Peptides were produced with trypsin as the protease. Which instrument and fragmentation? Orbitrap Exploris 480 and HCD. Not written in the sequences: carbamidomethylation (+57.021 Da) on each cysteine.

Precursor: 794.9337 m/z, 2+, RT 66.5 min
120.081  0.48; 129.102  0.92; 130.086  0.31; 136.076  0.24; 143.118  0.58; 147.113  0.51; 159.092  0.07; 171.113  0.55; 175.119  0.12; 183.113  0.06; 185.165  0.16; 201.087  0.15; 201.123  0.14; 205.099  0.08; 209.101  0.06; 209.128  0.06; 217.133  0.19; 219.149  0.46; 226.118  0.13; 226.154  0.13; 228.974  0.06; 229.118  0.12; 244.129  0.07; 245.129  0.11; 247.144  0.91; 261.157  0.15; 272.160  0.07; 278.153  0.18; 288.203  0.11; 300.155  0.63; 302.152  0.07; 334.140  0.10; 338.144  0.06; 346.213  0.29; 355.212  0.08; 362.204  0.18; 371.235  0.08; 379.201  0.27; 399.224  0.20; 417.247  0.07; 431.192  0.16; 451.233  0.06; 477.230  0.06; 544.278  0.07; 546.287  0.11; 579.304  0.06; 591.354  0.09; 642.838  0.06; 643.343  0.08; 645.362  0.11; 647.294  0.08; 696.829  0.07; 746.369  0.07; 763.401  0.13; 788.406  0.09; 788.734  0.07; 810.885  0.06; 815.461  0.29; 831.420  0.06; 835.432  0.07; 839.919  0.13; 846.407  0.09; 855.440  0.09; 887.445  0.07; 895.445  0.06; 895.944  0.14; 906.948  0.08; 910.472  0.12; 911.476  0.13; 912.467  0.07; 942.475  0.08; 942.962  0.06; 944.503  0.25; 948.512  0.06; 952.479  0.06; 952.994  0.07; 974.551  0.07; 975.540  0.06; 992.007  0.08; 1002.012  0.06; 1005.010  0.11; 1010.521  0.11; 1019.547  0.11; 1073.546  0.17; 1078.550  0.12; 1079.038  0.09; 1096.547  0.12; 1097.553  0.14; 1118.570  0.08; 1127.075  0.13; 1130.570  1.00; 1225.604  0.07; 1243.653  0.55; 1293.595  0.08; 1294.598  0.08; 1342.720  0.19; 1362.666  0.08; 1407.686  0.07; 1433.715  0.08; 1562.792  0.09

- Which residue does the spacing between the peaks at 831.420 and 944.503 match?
  Difference 113.083, in line with leucine or isoleucine (L/I) (residue mass 113.084).

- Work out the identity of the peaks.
  y1 +R at 175.12, y2 +I at 288.20, y3 +E at 417.25, y4 +E at 546.29, y7 +GLV at 815.46, y9 +EE at 1073.55, y10 +G at 1130.57, y11 +I at 1243.65, y12 +V at 1342.72, b2 +VF at 247.14, b3 +V at 346.21, b6 +IGE at 645.36, b8 +EG at 831.42, b9 +L at 944.50, y7-H2O++ at 399.22, a2 at 219.15, IGE internal at 300.16, Imm-F at 120.08

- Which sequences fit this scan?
  VFVIGEEGLVEEIR, probability 99%

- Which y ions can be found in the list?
  y1, y2, y3, y4, y7, y9, y10, y11 and y12.